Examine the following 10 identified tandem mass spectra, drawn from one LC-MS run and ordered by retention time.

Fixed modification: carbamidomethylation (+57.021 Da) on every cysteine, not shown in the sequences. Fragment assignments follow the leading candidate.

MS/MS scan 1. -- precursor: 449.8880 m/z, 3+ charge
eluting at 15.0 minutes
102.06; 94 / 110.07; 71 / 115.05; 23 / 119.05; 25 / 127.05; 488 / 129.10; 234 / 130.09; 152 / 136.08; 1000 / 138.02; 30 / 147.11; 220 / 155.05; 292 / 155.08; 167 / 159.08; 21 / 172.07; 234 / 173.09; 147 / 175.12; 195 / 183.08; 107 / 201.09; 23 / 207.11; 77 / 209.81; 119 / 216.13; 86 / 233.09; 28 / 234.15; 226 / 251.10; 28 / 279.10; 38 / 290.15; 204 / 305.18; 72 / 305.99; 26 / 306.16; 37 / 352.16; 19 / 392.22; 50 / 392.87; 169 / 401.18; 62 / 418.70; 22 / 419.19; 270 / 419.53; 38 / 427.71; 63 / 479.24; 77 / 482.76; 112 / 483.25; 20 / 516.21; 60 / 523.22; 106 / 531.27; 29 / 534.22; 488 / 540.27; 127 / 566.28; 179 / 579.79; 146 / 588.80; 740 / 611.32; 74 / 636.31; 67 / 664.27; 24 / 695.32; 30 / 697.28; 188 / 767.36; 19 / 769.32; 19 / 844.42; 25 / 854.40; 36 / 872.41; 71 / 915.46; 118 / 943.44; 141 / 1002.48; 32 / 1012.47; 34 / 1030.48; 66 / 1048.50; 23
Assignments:
147.11: y1 +K
234.15: y2 +S
305.18: y3 +A
392.22: y4 +S
479.24: y5 +S
566.28: y6 +S
695.32: y7 +E
482.76: y9++ +RI
540.27: y10++ +D
588.80: y11++ +P
392.87: y11+++
172.07: b2 +GN
129.10: y1-H2O
130.09: y1-NH3
216.13: y2-H2O
531.27: y10-H2O++
579.79: y11-H2O++
155.05: b2-NH3
523.22: b5-NH3
636.31: b6-NH3
611.32: int(PDRIE)
102.06: imm. E
Assignment: GNPDRIESSSASK
How sure: firm
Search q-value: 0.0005 | Protein match: Glycine reductase complex component B gamma subunit (Selenocysteine) (grdB, Q185M3) | Species: Clostridioides difficile | Neutral mass: 1346.642 Da

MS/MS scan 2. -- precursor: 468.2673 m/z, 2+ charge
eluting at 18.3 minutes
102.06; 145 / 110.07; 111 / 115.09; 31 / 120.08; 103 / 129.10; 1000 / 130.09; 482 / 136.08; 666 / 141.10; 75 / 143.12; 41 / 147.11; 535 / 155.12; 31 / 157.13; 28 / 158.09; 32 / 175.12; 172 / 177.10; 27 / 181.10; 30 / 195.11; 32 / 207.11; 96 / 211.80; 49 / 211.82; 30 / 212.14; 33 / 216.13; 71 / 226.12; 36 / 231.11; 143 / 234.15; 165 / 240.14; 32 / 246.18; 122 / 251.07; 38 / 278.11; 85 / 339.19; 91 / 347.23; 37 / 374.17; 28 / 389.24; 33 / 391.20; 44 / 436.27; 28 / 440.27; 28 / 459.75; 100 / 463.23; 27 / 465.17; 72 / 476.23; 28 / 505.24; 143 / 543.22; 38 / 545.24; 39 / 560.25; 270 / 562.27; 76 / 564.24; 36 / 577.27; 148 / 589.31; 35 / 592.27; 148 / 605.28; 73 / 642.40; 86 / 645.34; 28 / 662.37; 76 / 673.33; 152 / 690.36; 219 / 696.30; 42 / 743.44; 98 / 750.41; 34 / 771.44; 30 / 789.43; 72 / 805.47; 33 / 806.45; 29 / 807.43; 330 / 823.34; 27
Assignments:
147.11: y1 +K
246.18: y2 +V
750.41: y6
807.43: y7 +G
463.23: b4
577.27: b5 +N
690.36: b6 +I
789.43: b7 +V
129.10: y1-H2O
130.09: y1-NH3
560.25: b5-NH3
673.33: b6-NH3
459.75: p-NH3++
278.11: int(NY)
391.20: int(YNI)
505.24: int(NYNI)
136.08: imm. Y
Assignment: KGNYNIVK
How sure: firm
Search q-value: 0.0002 | Protein match: 5-aminoimidazole-4-carboxamide ribonucleotide transformylase (CD630_08410, Q18A34) | Species: Clostridioides difficile | Neutral mass: 934.520 Da

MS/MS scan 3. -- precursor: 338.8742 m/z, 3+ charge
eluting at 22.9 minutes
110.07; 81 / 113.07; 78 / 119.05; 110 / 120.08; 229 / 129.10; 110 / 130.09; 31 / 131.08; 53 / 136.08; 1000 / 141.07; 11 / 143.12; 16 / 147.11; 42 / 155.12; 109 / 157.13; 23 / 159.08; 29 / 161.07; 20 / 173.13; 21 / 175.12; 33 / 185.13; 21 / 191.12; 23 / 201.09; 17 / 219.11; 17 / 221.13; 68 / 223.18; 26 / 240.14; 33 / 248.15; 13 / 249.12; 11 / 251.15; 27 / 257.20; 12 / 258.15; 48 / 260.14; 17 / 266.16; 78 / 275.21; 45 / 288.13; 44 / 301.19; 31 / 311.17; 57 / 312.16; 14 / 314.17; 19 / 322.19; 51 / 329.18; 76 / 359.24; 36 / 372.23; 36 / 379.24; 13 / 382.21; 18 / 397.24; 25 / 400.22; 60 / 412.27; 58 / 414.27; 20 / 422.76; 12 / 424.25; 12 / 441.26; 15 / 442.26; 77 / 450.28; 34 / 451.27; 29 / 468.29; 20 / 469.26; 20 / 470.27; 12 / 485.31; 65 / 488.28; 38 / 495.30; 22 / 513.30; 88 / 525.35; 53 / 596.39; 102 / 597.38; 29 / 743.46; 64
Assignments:
147.11: y1 +K
275.21: y2 +K
412.27: y3 +H
525.35: y4 +L
596.39: y5 +A
743.46: y6 +F
372.23: y6++
422.76: y7++ +T
451.27: y8++ +G
129.10: y1-H2O
130.09: y1-NH3
257.20: y2-H2O
442.26: y8-H2O++
143.12: a2
322.19: int(ALH)
379.24: int(LHK)
450.28: int(ALHK)
469.26: int(FALH)
110.07: imm. H
120.08: imm. F
Assignment: LGTFALHKK
How sure: firm
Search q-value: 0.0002 | Protein match: Aminotransferase (CD630_25150, Q182K1) | Species: Clostridioides difficile | Neutral mass: 1013.601 Da

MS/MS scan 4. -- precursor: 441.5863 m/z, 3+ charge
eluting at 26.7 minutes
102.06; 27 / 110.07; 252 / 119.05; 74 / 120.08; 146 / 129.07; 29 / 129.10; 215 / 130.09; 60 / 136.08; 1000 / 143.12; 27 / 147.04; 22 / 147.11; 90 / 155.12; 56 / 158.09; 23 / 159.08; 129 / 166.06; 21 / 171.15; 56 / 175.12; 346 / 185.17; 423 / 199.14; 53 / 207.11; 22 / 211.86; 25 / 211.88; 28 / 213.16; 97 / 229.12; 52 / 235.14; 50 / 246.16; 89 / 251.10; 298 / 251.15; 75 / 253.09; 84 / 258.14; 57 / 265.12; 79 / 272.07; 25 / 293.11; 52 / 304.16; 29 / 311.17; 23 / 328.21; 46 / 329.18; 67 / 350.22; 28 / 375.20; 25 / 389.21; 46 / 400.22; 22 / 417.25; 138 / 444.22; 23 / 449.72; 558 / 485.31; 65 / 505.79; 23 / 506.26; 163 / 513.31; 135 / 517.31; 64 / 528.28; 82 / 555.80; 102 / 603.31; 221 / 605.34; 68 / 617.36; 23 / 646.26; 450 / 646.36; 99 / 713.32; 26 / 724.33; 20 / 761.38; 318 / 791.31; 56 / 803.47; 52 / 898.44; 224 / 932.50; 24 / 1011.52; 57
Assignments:
175.12: y1 +R
389.21: y3 +VD
517.31: y4 +K
646.36: y5 +E
761.38: y6 +D
898.44: y7 +H
449.72: y7++
1011.52: y8 +I
506.26: y8++
555.80: y9++ +V
605.34: y10++ +V
213.16: b2 +IV
158.09: y1-NH3
185.17: a2
350.22: int(VIH)
102.06: imm. E
110.07: imm. H
Assignment: IVVIHDEKVDR
How sure: firm
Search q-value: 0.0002 | Protein match: Glycerophosphoryl diester phosphodiesterase (glpQ, Q18BR5) | Species: Clostridioides difficile | Neutral mass: 1321.737 Da

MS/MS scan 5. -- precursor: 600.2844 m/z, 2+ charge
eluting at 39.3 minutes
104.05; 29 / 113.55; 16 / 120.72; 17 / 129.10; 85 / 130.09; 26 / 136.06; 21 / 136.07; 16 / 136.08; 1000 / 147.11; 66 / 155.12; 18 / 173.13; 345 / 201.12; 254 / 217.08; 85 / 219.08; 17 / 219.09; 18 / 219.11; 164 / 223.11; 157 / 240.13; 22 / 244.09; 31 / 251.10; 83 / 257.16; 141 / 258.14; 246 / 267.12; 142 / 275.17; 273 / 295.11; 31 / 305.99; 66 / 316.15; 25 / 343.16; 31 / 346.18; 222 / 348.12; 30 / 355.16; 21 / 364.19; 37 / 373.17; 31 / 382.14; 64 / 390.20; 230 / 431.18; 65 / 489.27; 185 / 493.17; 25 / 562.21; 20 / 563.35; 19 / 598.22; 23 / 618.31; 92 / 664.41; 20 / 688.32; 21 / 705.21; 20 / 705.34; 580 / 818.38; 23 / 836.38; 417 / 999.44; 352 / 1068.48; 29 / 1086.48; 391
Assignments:
147.11: y1 +K
275.17: y2 +Q
390.20: y3 +D
489.27: y4 +V
618.31: y5 +E
705.34: y6 +S
836.38: y7 +M
999.44: y8 +Y
1086.48: y9 +S
201.12: b2 +IS
364.19: b3 +Y
129.10: y1-H2O
130.09: y1-NH3
257.16: y2-H2O
258.14: y2-NH3
373.17: y3-NH3
688.32: y6-NH3
1068.48: y9-H2O
346.18: b3-H2O
173.13: a2
217.08: int(SE)
219.08: int(MS)
223.11: int(SY-CO)
244.09: int(DQ)
251.10: int(SY)
267.12: int(YM-CO)
295.11: int(YM)
316.15: int(SEV)
343.16: int(VDQ)
348.12: int(MSE)
382.14: int(SYM)
431.18: int(SEVD)
104.05: imm. M
136.08: imm. Y
Assignment: ISYMSEVDQK
How sure: firm
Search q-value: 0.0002 | Protein match: Proline iminopeptidase (pip, Q184M8) | Species: Clostridioides difficile | Neutral mass: 1198.554 Da

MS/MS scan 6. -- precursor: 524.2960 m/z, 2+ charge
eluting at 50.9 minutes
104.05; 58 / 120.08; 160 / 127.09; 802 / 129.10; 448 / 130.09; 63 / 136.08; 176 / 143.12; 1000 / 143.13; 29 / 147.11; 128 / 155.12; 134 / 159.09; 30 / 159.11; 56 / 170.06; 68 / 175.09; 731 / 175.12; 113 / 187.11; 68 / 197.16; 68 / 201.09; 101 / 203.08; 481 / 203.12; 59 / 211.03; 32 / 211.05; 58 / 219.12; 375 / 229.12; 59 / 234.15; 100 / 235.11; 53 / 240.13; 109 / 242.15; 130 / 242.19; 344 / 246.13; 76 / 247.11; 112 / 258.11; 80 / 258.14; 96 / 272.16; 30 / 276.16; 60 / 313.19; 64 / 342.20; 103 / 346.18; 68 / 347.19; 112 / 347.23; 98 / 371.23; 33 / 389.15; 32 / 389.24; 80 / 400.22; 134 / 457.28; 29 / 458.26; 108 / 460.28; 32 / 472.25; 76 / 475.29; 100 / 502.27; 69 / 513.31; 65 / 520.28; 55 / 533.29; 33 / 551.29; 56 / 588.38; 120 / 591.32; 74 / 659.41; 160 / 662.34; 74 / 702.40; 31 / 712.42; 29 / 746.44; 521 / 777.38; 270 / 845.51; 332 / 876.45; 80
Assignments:
147.11: y1 +K
234.15: y2 +S
347.23: y3 +L
475.29: y4 +Q
588.38: y5 +I
659.41: y6 +A
746.44: y7 +S
845.51: y8 +V
203.08: b2 +AM
129.10: y1-H2O
130.09: y1-NH3
457.28: y4-H2O
458.26: y4-NH3
175.09: a2
240.13: int(VSA-H2O)
258.14: int(VSA)
272.16: int(SAI)
313.19: int(AIQ)
371.23: int(VSAI)
400.22: int(SAIQ)
104.05: imm. M
Assignment: AMVSAIQLSK
How sure: firm
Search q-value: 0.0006 | Protein match: Guanine deaminase (Guanase) (Guanine aminase) (Guanine aminohydrolase) (GAH) (guaD, Q186L8) | Species: Clostridioides difficile | Neutral mass: 1046.577 Da

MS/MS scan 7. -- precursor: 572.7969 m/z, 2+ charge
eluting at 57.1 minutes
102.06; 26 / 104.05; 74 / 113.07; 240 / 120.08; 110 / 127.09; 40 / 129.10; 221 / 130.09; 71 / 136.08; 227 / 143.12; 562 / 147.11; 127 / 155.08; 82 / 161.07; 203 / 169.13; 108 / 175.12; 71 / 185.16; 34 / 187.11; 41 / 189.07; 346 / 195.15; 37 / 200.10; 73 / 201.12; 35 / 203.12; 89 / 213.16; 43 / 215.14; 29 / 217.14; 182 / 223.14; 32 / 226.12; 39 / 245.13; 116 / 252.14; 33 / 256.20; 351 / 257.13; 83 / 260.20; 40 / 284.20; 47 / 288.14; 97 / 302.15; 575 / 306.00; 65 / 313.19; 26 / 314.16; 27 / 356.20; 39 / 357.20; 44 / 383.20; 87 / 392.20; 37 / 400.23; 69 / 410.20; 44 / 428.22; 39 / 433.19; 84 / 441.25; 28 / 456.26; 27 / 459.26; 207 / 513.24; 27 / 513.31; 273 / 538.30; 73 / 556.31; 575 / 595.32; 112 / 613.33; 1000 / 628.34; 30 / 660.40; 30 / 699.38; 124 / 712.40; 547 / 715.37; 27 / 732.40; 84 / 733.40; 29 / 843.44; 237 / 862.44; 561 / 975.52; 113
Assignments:
147.11: y1 +K
459.26: y5
556.31: y6 +P
613.33: y7 +G
712.40: y8 +V
843.44: y9 +M
189.07: b2 +GM
302.15: b3 +L
433.19: b4 +M
129.10: y1-H2O
130.09: y1-NH3
187.11: y2-NH3
441.25: y5-H2O
538.30: y6-H2O
595.32: y7-H2O
161.07: a2
127.09: int(GP-CO)
155.08: int(GP)
217.14: int(ML-CO)
245.13: int(ML)
252.14: int(GPP)
288.14: int(MVG)
410.20: int(PPGTG)
104.05: imm. M
Assignment: GMLMVGPPGTGK
How sure: firm
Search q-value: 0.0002 | Protein match: ATP-dependent zinc metalloprotease FtsH (ftsH2, Q181G0) | Species: Clostridioides difficile | Neutral mass: 1143.579 Da

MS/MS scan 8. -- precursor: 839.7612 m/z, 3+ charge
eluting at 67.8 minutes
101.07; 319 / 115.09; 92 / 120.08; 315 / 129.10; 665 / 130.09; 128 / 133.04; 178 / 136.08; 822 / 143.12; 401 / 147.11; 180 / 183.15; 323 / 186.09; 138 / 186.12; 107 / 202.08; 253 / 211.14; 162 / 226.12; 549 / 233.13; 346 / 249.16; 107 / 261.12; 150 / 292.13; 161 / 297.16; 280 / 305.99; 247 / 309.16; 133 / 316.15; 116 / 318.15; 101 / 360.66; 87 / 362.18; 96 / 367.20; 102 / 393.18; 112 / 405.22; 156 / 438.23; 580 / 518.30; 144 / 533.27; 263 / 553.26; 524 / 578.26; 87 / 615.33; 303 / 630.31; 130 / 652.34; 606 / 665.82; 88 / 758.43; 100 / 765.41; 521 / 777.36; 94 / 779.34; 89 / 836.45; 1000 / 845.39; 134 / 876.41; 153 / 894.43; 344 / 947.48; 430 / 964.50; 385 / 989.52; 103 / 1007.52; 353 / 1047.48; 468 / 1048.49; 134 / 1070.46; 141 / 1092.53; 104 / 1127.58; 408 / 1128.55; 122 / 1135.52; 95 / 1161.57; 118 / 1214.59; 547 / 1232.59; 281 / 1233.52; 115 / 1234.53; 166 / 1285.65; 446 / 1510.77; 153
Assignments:
147.11: y1 +K
367.20: y3 +GY
438.23: y4 +A
553.26: y5 +D
652.34: y6 +V
765.41: y7 +L
836.45: y8 +A
964.50: y9 +Q
1127.58: y10 +Y
1214.59: y11 +S
1285.65: y12 +A
1510.77: y14 +PQ
211.14: b2 +IP
1007.52: b9
129.10: y1-H2O
130.09: y1-NH3
947.48: y9-NH3
989.52: b9-H2O
183.15: a2
226.12: int(PQ)
233.13: int(PY-CO)
261.12: int(PY)
292.13: int(YQ)
297.16: int(PQA)
318.15: int(PYG)
533.27: int(PYGSK)
101.07: imm. Q
136.08: imm. Y
Assignment: IPYGSKPYTPQASYQALVDAGYK
How sure: firm
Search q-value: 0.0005 | Protein match: Polysaccharide deacetylase (CD630_15560, Q18C76) | Species: Clostridioides difficile | Neutral mass: 2516.262 Da

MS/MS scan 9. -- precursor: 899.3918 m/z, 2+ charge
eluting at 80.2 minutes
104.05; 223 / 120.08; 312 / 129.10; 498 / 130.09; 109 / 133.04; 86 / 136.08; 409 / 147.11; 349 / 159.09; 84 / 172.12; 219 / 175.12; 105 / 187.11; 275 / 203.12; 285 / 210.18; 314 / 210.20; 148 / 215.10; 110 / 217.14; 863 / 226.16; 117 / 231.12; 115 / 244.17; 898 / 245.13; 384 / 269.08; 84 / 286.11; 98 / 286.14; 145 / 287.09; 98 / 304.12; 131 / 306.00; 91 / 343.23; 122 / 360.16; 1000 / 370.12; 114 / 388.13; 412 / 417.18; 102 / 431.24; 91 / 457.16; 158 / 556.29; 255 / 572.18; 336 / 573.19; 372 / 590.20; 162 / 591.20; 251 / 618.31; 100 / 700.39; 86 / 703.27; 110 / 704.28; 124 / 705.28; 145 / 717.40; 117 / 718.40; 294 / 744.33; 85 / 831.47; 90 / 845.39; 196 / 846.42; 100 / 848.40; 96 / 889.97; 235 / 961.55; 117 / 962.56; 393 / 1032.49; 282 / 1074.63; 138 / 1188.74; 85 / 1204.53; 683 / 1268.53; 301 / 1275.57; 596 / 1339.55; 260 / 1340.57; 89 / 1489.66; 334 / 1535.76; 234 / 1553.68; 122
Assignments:
175.12: y1 +R
556.29: y4 +FFS
848.40: y6 +YE
1268.53: y10
1339.55: y11 +A
1553.68: y13 +DV
245.13: b2 +MI
360.16: b3 +D
1032.49: y8-CH4SO
1204.53: y10-CH4SO
1275.57: y11-CH4SO
1489.66: y13-CH4SO
217.14: a2
286.14: int(DVA)
104.05: imm. M
120.08: imm. F
136.08: imm. Y
Assignment: MIDVAGDTM(ox)YEFFSR
How sure: firm
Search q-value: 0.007 | Protein match: Hydrolase, NUDIX family (CD630_07900, Q189Y6) | Species: Clostridioides difficile | Neutral mass: 1796.769 Da

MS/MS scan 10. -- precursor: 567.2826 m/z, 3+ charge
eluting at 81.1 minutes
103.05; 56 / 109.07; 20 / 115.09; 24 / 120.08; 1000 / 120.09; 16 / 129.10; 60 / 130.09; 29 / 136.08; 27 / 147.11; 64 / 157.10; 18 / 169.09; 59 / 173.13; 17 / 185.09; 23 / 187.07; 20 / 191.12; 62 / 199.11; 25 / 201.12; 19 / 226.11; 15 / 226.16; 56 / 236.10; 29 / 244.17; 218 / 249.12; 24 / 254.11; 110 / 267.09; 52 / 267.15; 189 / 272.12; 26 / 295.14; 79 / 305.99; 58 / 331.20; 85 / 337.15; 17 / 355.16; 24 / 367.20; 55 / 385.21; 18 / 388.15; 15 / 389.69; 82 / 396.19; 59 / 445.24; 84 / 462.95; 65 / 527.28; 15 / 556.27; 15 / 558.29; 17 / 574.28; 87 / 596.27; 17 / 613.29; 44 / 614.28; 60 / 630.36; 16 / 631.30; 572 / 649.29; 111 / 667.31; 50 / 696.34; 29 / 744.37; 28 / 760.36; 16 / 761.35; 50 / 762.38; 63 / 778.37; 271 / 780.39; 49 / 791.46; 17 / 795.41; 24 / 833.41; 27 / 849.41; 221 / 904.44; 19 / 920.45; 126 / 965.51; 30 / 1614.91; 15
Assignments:
147.11: y1 +K
244.17: y2 +P
331.20: y3 +S
445.24: y4 +N
574.28: y5 +E
631.30: y6 +G
778.37: y7 +F
389.69: y7++
849.41: y8 +A
920.45: y9 +A
295.14: b2 +FF
396.19: b3 +T
667.31: b6 +PSS
780.39: b7 +I
129.10: y1-H2O
130.09: y1-NH3
226.16: y2-H2O
157.10: y3-H2O++
556.27: y5-H2O
613.29: y6-H2O
614.28: y6-NH3
760.36: y7-H2O
761.35: y7-NH3
649.29: b6-H2O
762.38: b7-H2O
833.41: b8-H2O
904.44: b9-H2O
267.15: a2
173.13: int(SI-CO)
185.09: int(PS)
187.07: int(GE)
199.11: int(TP)
201.12: int(SI)
249.12: int(FT)
254.11: int(PSS-H2O)
272.12: int(PSS)
385.21: int(PSSI)
527.28: int(PSSIAA)
120.08: imm. F
Assignment: FFTPSSIAAFGENSPK
How sure: firm
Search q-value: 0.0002 | Protein match: L-threonine 3-dehydrogenase (CD630_17920, Q187A2) | Species: Clostridioides difficile | Neutral mass: 1698.826 Da

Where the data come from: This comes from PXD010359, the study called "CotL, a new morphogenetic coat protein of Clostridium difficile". Organism of origin: Clostridioides difficile 630. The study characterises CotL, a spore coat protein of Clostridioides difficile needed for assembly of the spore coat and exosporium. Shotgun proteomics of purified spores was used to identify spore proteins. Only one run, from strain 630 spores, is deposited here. The digesting enzyme was trypsin. MS instrument: Q Exactive HF | fragmentation: HCD.